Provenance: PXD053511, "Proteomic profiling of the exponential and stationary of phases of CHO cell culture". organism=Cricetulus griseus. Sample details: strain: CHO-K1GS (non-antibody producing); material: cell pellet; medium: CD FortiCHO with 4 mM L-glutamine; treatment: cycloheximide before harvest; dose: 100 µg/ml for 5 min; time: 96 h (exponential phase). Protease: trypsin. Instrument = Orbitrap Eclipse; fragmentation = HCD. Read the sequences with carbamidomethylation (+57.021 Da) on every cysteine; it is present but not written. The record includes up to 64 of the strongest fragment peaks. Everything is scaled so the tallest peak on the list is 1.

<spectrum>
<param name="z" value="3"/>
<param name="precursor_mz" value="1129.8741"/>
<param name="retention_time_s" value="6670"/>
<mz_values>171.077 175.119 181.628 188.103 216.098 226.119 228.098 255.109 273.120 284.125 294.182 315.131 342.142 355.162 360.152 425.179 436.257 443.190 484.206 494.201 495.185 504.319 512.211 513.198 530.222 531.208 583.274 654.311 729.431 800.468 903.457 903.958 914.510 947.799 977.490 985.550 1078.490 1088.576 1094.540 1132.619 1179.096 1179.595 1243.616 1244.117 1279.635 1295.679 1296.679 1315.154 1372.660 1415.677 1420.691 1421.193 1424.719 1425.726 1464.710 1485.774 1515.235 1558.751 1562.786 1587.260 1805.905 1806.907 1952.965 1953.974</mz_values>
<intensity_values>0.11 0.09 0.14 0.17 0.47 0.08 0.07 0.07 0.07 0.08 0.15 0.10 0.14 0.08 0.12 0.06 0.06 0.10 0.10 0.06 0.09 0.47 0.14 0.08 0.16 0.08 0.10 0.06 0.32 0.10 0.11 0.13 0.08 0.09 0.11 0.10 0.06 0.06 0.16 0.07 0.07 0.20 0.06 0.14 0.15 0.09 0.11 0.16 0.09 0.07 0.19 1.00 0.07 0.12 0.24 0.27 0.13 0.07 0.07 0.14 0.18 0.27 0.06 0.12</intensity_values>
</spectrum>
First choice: NTGSTSPDAAEVASFFPFHEYFANAPQPIFK (near certain)
Modified residues: none
Chemical formula: C158H219N37O47
Theoretical neutral mass: 3386.5884 Da
Mass error: +3.6 ppm
Backbone bonds with an ion: 17 of 30
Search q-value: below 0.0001
Residues the ladder does not order: N1-T2, T5-S6, P7-A10, V12-F15, P17-H19, P26-Q27, P28-I29, F30-K31
Fragment assignments: 294.182 y2+, 504.319 y4+, 729.431 y6+, 800.468 y7+, 914.510 y8+, 985.550 y9+, 1132.619 y10+, 1295.679 y11+, 1424.719 y12+, 1805.905 y15+, 903.457 y15++, 1952.965 y16+, 1179.096 y20++, 1243.616 y21++, 1420.691 y25++, 216.098 b2+, 273.120 b3+, 360.152 b4+, 255.109 b3-H2O+, 342.142 b4-H2O+, 443.190 b5-H2O+, 530.222 b6-H2O+, 531.208 b6-NH3+, 188.103 a2+, 284.125 int. PDA, 355.162 int. PDAA, 436.257 int. PQPI, 484.206 int. PDAAE, 583.274 int. PDAAEV, 903.958 y15++ iso1, 1244.117 y21++ iso1, 1296.679 y11+ iso1, 1425.726 y12+ iso1, 1806.907 y15+ iso1, 1953.974 y16+ iso1